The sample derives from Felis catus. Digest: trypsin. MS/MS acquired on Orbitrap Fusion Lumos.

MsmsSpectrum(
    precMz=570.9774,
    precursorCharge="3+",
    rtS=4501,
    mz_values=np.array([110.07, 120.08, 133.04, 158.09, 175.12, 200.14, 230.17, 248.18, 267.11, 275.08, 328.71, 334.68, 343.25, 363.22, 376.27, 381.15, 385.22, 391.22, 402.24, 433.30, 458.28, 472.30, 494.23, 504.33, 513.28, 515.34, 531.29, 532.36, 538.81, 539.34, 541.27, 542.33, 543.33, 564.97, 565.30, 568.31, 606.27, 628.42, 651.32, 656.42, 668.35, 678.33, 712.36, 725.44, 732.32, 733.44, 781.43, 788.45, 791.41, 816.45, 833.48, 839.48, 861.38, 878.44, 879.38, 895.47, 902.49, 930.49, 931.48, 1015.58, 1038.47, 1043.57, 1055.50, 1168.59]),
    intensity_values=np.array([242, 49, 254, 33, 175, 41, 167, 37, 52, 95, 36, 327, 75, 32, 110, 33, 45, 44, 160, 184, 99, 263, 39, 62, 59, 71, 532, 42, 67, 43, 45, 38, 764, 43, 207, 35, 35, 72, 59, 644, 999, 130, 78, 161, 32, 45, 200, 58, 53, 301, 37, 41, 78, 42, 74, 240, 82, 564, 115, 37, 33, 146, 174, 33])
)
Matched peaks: imm(H) at 110.07, imm(C(cam)) at 133.04, y1-17 at 158.09, y1 at 175.12, cleaved tag at 230.17, internal HE at 267.11, internal C[+57.0215]N at 275.08, y5(2+) at 334.68, b1 at 343.25, internal HEN at 381.15, y3-17 at 385.22, y6(2+) at 391.22, y3 at 402.24, b2 at 472.30, internal NIHE at 494.23, y4-18 at 513.28, a3 at 515.34, y4 at 531.29, b3 at 543.33, p-18(3+) at 564.97, p-17(3+) at 565.30, a4 at 628.42, y5-17 at 651.32, b4 at 656.42, y5 at 668.35, b10(2+) at 712.36, y6 at 781.43, a5 at 788.45, b5 at 816.45, y7-17 at 878.44, y7 at 895.47, a6 at 902.49, b6 at 930.49, a7 at 1015.58, y8-17 at 1038.47, b7 at 1043.57, y8 at 1055.50, y9 at 1168.59
Best candidate: [+229.1629]-LEALC[+57.0215]NIHENIR
Estimated probability: 0.99
Other contenders: none in contention
Modified residues: a TMT 6/10/11-plex tag on the N-terminus and carbamidomethylation on C5
Chemical formula: C70[13C]4H124N21[15N]O22S
Error: +1.0 ppm
Intensity explained: 81%
Source protein: Coatomer subunit alpha (COPA, A0ABI7WVH3)
Organism: Felis catus
Observed mass: 1709.910 Da
Looks chimeric with: [+229.1629]-C[+57.0215]DTWSVNSVGK[+229.1629]/3 at m/z 570.97, with y1 at 376.27, y2 at 433.30, y3 at 532.36, b3 at 606.27, y5 at 733.44, b5 at 879.38